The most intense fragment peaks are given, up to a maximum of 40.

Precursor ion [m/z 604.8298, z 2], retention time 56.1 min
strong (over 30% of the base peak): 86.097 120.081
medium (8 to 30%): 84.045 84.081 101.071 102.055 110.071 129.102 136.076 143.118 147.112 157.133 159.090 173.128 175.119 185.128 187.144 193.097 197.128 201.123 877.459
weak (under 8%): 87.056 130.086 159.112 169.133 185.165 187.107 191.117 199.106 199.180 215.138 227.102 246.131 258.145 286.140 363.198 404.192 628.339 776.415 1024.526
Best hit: LAFTSVDLTNK
Confidence: good
Chemical formula: C54H89N13O18
Precursor mass error: +0.2 ppm
Bond coverage: 4 of 10
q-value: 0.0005
Taxon: Homo sapiens
Termini: one end was not made by the enzyme
Order taken from the database: L1-A2, S5-N10
Interpreted peaks: 84.08 [immonium K-NH3], 86.10 [immonium L/I], 87.06 [immonium N], 120.08 [immonium F], 129.10 [y1-H2O+], 130.09 [y1-NH3+], 147.11 [y1+], 157.13 [a2+], 159.11 [internal-SV-CO], 185.13 [b2+], 187.11 [internal-SV], 187.14 [internal-LT-CO], 197.13 [internal-LT-H2O], 215.14 [internal-LT], 776.42 [y7+], 877.46 [y8+], 1024.53 [y9+]

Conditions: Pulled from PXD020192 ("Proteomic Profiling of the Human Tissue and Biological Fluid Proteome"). This sample is of Homo sapiens origin. Label-free LC-MS/MS profiling of the normal human proteome across histologically normal tissues and organs collected at autopsy, combined with biological fluid data from healthy individuals. Tissues were pooled by tissue type and processed in duplicate; the runs here cover two brain regions. Digestion: trypsin. Spectra were acquired by HCD fragmentation; the instrument was Q Exactive HF.